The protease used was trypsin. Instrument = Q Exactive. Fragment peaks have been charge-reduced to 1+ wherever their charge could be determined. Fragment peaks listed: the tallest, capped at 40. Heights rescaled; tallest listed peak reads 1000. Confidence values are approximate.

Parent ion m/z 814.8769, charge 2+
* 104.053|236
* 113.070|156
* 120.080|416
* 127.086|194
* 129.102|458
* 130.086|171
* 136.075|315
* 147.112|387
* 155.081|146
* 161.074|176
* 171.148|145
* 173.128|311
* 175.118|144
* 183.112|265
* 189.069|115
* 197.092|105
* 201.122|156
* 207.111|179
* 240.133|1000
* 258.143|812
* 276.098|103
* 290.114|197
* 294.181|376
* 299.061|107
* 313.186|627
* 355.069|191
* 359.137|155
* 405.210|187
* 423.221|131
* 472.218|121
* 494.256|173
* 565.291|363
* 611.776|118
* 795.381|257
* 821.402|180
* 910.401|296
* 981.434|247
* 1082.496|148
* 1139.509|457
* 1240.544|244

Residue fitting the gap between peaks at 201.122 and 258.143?
The gap is 57.021, which matches glycine (G), residue mass 57.021.

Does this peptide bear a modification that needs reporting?
No modification to report.

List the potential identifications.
{"LSGMTGTADTEAAEFK": "firm, 99%"}

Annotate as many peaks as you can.
b3-H2O at 240.133, b3 at 258.143, y1-H2O at 129.102, y11 at 1139.509, imm. F at 120.080, y1 at 147.112, y2 at 294.181, y5 at 565.291, a2 at 173.128, y8 at 910.401, b2-H2O at 183.112, y7 at 795.381, y9 at 981.434, y12 at 1240.544, imm. M at 104.053, internal-GMT at 290.114, y3-H2O at 405.210, internal-GM-CO at 161.074, y4 at 494.256, y1-NH3 at 130.086, b2 at 201.122, y10 at 1082.496, y3 at 423.221, b5-H2O at 472.218, y12-H2O²⁺ at 611.776, internal-GM at 189.069, internal-SGM at 276.098

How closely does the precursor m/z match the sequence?
From the calculated m/z, 814.8773, an error of -0.4 ppm follows.

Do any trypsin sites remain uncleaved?
No missed sites.